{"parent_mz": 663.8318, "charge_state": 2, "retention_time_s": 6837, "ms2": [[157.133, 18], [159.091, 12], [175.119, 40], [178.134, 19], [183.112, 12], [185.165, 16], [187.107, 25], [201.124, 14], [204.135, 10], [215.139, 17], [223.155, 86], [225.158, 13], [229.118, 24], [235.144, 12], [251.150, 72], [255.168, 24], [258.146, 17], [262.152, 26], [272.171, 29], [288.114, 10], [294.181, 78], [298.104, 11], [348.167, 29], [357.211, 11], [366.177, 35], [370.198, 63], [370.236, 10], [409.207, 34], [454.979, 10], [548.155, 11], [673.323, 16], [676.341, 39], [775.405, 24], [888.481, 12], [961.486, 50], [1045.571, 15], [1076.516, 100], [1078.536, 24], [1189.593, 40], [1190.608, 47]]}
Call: HLDWVWVESR - 99%
Elemental formula: C62H87N17O16
Precursor error: -2.0 ppm
Share of listed intensity explained: 51%
Cleavages seen: 7 of 9
Taxon: Aquifex aeolicus
Residues whose order the peaks leave open: W6-E8
Peaks accounted for: 175.12 -> y1 | 262.15 -> y2 | 676.34 -> y5 | 775.41 -> y6 | 961.49 -> y7 | 1076.52 -> y8 | 1189.59 -> y9 | 251.15 -> b2 | 366.18 -> b3 | 348.17 -> b3-18 | 223.16 -> a2 | 201.12 -> internal LD-28 | 229.12 -> internal LD | 159.09 -> Imm-W

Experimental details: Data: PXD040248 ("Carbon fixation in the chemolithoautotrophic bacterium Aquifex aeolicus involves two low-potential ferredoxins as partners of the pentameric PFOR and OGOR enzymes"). Sample origin: Aquifex aeolicus. Recorded for this sample: strain: VF5; material: cells; medium: SME mineral medium with thiosulfate under H2/CO2; time: late exponential phase; extract: total protein extract (5% SDS), S-Trap digestion. Enzymatic digestion was performed using trypsin. Peptides were fragmented with HCD and the spectra were recorded on Q Exactive.